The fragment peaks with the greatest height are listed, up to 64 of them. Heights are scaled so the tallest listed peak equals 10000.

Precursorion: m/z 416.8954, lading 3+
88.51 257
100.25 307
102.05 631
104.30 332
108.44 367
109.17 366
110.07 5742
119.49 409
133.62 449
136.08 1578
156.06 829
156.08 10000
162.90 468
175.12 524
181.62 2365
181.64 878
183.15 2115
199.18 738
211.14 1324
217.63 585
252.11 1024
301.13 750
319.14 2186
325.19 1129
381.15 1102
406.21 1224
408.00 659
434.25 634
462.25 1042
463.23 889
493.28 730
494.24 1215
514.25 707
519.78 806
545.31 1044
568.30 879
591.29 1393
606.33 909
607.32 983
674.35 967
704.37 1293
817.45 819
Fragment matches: immonium E 102.05 | immonium H 110.07 | immonium Y 136.08 | y1 156.08 | a2 183.15 | b2 211.14 | internal-NH 252.11 | y2-18 301.13 | y2 319.14 | internal-PLN 325.19 | internal-NHE 381.15 | y6^2 406.21 | internal-PLNH 462.25 | y7^2 463.23 | internal-HEIL 493.28 | internal-LNHE 494.24 | y4 545.31 | y9^2 568.30 | internal-PLNHE 591.29 | y5 674.35 | b6 704.37 | b7 817.45
Call: LPLNHEILYH, 99%
Matched intensity: 74% | Cleavages seen: 9 of 9 | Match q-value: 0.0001 | Neutral mass: 1247.664 Da | Residues the ladder does not order: none

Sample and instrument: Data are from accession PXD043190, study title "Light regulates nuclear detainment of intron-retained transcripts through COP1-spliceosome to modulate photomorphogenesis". Derived from Arabidopsis thaliana. Sample conditions: genotype: DCS1 overexpression (YFP tag); treatment: immunoprecipitation bait DCS1 (YFP tag). The digesting enzyme was trypsin. Measured on Orbitrap Fusion (HCD).